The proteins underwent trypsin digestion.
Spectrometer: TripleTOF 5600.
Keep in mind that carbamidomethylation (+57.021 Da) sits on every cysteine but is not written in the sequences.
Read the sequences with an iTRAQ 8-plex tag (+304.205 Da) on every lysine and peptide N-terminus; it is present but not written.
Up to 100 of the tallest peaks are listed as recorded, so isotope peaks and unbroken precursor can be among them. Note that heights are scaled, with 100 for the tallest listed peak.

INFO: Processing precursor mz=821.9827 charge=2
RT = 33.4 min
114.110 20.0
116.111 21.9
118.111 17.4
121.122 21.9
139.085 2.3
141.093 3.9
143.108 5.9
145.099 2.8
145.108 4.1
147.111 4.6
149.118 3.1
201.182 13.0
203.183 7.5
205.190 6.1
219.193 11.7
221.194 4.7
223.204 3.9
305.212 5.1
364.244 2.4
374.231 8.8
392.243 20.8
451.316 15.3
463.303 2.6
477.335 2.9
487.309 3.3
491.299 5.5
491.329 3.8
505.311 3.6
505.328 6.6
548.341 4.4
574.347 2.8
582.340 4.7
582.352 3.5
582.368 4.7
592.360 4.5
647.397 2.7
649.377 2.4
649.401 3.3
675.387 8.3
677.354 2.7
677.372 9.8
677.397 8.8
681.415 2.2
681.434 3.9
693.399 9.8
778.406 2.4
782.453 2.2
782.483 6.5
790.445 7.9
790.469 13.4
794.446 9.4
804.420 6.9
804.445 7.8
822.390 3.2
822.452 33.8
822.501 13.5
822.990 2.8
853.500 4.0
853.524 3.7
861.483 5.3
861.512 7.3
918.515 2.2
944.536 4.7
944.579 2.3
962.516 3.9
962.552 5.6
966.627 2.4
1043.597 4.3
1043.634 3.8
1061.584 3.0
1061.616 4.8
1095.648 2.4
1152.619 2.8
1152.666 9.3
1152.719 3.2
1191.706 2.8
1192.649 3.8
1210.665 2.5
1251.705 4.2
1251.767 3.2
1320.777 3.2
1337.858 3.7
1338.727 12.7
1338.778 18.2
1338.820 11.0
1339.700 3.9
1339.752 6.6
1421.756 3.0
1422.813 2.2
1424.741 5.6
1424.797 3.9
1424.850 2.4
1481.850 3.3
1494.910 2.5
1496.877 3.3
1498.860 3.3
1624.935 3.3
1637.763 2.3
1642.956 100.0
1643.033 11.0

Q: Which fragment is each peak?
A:
m/z 451.32: y1 +K
m/z 582.35: y2 +M
m/z 681.43: y3 +V
m/z 782.48: y4 +T
m/z 853.50: y5 +A
m/z 1095.65: y7 +EL
m/z 1152.67: y8 +G
m/z 1251.71: y9 +V
m/z 392.24: b1 +S
m/z 548.34: b3 +VG
m/z 677.37: b4 +E
m/z 790.47: b5 +L
m/z 861.51: b6 +A
m/z 962.55: b7 +T
m/z 1061.62: b8 +V
m/z 1192.65: b9 +M
m/z 944.54: b7-18
m/z 1043.60: b8-18
m/z 364.24: a1
m/z 305.21: tag ion
m/z 114.11: reporter ion
m/z 116.11: reporter ion
m/z 118.11: reporter ion
m/z 121.12: reporter ion

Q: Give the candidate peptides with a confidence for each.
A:
#1 SVGELATVMK	99%

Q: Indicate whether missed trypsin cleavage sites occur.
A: None.

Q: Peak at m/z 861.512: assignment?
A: What appears at m/z 861.512 is b6, namely the first 6 residues (SVGELA), charge 1+.

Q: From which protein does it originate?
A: Myeloperoxidase (MPO, A0ABI7ZAM4), residues 588 to 597; the same sequence is also encoded elsewhere (other genes: 1).

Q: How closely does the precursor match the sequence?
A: We calculate m/z 821.9865, so the error is -4.7 ppm.